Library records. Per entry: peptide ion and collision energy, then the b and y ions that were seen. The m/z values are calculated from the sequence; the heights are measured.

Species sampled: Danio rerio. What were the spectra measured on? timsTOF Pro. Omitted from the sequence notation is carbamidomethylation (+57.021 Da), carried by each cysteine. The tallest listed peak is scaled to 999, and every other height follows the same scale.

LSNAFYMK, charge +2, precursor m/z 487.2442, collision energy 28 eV
860.397 ... 988 = y7; 773.365 ... 977 = y6; 696.335 ... 180 = b6; 659.322 ... 651 = y5; 588.285 ... 477 = y4;
533.272 ... 270 = b5; 441.217 ... 999 = y3; 386.203 ... 236 = b4; 315.166 ... 202 = b3; 278.153 ... 758 = y2

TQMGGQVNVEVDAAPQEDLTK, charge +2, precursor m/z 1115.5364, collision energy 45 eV
1414.706 ... 395 = y13; 1329.610 ... 302 = b13; 1315.638 ... 395 = y12; 1258.573 ... 105 = b12; 1186.595 ... 639 = y11;
1143.546 ... 488 = b11; 1087.527 ... 813 = y10; 1044.478 ... 163 = b10; 972.500 ... 662 = y9; 915.435 ... 105 = b9;
901.463 ... 534 = y8; 830.425 ... 662 = y7; 816.367 ... 232 = b8; 733.373 ... 105 = y6; 702.324 ... 743 = b7;
605.314 ... 128 = y5; 603.256 ... 837 = b6; 476.271 ... 999 = y4; 475.197 ... 256 = b5; 418.175 ... 453 = b4;
361.245 ... 534 = y3; 361.154 ... 743 = b3; 248.160 ... 441 = y2; 230.114 ... 244 = b2

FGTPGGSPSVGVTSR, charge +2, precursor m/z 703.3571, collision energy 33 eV
1100.569 ... 135 = y12; 1003.517 ... 135 = y11; 946.495 ... 520 = y10; 889.474 ... 375 = y9; 887.426 ... 94 = b10;
802.442 ... 260 = y8; 705.389 ... 479 = y7; 701.325 ... 323 = b8; 618.357 ... 822 = y6; 604.273 ... 312 = b7;
519.289 ... 593 = y5; 517.241 ... 385 = b6; 462.267 ... 562 = y4; 403.198 ... 343 = b4; 363.199 ... 468 = y3;
306.145 ... 999 = b3; 262.151 ... 333 = y2; 205.097 ... 479 = b2

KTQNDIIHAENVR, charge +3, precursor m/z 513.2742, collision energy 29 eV
1180.607 ... 52 = y10; 1066.564 ... 60 = y9; 951.537 ... 33 = y8; 838.453 ... 211 = y7; 813.446 ... 158 = b7;
725.369 ... 638 = y6; 705.360 ... 103 = y12++; 700.362 ... 134 = b6; 682.352 ... 131 = b12++; 654.836 ... 64 = y11++;
632.818 ... 52 = b11++; 590.807 ... 96 = y10++; 588.310 ... 999 = y5; 587.278 ... 329 = b5; 575.796 ... 29 = b10++;
533.786 ... 42 = y9++; 517.273 ... 335 = y4; 511.275 ... 71 = b9++; 476.272 ... 85 = y8++; 475.756 ... 74 = b8++;
472.251 ... 112 = b4; 419.730 ... 89 = y7++; 407.227 ... 99 = b7++; 388.230 ... 113 = y3; 363.188 ... 146 = y6++;
358.208 ... 60 = b3; 274.187 ... 31 = y2; 230.150 ... 54 = b2

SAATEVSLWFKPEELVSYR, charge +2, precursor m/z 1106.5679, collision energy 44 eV
992.505 ... 268 = y8; 759.388 ... 731 = b8; 646.304 ... 999 = b7; 559.272 ... 439 = b6; 524.283 ... 439 = y4;
425.214 ... 877 = y3

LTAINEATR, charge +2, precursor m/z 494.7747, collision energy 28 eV
875.458 ... 422 = y8; 814.430 ... 224 = b8; 774.410 ... 999 = y7; 703.373 ... 982 = y6; 642.346 ... 112 = b6;
590.289 ... 749 = y5; 476.246 ... 301 = y4; 399.260 ... 284 = b4; 347.204 ... 370 = y3; 286.176 ... 861 = b3;
276.167 ... 362 = y2; 215.139 ... 517 = b2

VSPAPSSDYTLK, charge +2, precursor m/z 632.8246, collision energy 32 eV
1078.542 ... 451 = y10; 981.489 ... 284 = y9; 910.452 ... 999 = y8; 904.405 ... 58 = b9; 813.399 ... 483 = y7;
726.367 ... 342 = y6; 639.335 ... 297 = y5; 539.282 ... 71 = b6; 524.308 ... 219 = y4; 361.245 ... 361 = y3;
355.198 ... 303 = b4; 284.160 ... 187 = b3; 260.197 ... 303 = y2

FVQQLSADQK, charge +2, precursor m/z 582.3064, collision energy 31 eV
1017.500 ... 94 = b9; 1016.537 ... 277 = y9; 917.469 ... 310 = y8; 889.441 ... 103 = b8; 789.410 ... 732 = y7;
703.377 ... 117 = b6; 661.352 ... 581 = y6; 616.345 ... 244 = b5; 548.267 ... 999 = y5; 503.261 ... 239 = b4;
461.235 ... 633 = y4; 390.198 ... 535 = y3; 375.203 ... 253 = b3; 275.171 ... 244 = y2; 247.144 ... 324 = b2

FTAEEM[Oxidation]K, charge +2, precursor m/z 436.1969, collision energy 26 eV
724.318 ... 415 = y6; 623.271 ... 999 = y5; 552.233 ... 475 = y4; 449.203 ... 146 = b4; 423.191 ... 176 = y3;
294.148 ... 491 = y2; 249.123 ... 46 = b2

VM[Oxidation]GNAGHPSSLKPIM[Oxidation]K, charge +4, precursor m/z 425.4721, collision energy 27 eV
1016.581 ... 87 = y9; 919.528 ... 198 = y8; 832.496 ... 97 = y7; 745.464 ... 129 = y6; 726.885 ... 60 = y14++;
703.366 ... 198 = b14++; 683.293 ... 152 = b7; 646.824 ... 327 = b13++; 641.353 ... 272 = y12++; 632.380 ... 143 = y5;
577.324 ... 51 = y10++; 546.234 ... 92 = b6; 534.251 ... 41 = b11++; 508.794 ... 272 = y9++; 504.285 ... 999 = y4;
460.268 ... 281 = y8++; 434.193 ... 184 = b9++; 418.175 ... 193 = b4; 416.752 ... 290 = y7++; 407.232 ... 442 = y3;
373.236 ... 180 = y6++; 342.150 ... 143 = b7++; 304.133 ... 198 = b3; 294.148 ... 847 = y2; 252.646 ... 193 = y4++;
247.111 ... 101 = b2

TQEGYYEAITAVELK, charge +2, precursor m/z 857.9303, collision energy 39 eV
1485.747 ... 418 = y13; 1356.705 ... 373 = y12; 1326.621 ... 328 = b12; 1299.683 ... 149 = y11; 1136.620 ... 731 = y10;
1055.468 ... 537 = b9; 973.556 ... 865 = y9; 942.384 ... 134 = b8; 871.347 ... 134 = b7; 844.514 ... 850 = y8;
773.477 ... 537 = y7; 742.304 ... 686 = b6; 660.393 ... 731 = y6; 579.241 ... 805 = b5; 559.345 ... 283 = y5;
488.308 ... 969 = y4; 416.178 ... 641 = b4; 389.239 ... 999 = y3; 359.156 ... 492 = b3; 260.197 ... 611 = y2;
230.114 ... 820 = b2

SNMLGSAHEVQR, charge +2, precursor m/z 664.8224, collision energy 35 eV
1154.526 ... 20 = b11; 1127.563 ... 71 = y10; 1026.467 ... 86 = b10; 996.522 ... 316 = y9; 927.399 ... 49 = b9;
883.438 ... 161 = y8; 826.417 ... 469 = y7; 798.356 ... 239 = b8; 739.385 ... 420 = y6; 668.347 ... 294 = y5;
661.297 ... 122 = b7; 590.260 ... 44 = b6; 531.289 ... 416 = y4; 503.228 ... 157 = b5; 446.207 ... 66 = b4;
402.246 ... 217 = y3; 333.123 ... 999 = b3; 303.178 ... 124 = y2; 202.082 ... 110 = b2

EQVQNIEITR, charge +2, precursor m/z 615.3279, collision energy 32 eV
1100.606 ... 18 = y9; 972.547 ... 93 = y8; 954.489 ... 57 = b8; 873.479 ... 453 = y7; 745.420 ... 346 = y6;
712.362 ... 59 = b6; 631.377 ... 384 = y5; 599.278 ... 24 = b5; 518.293 ... 999 = y4; 485.235 ... 91 = b4;
389.251 ... 344 = y3; 357.177 ... 113 = b3; 276.167 ... 237 = y2; 258.108 ... 317 = b2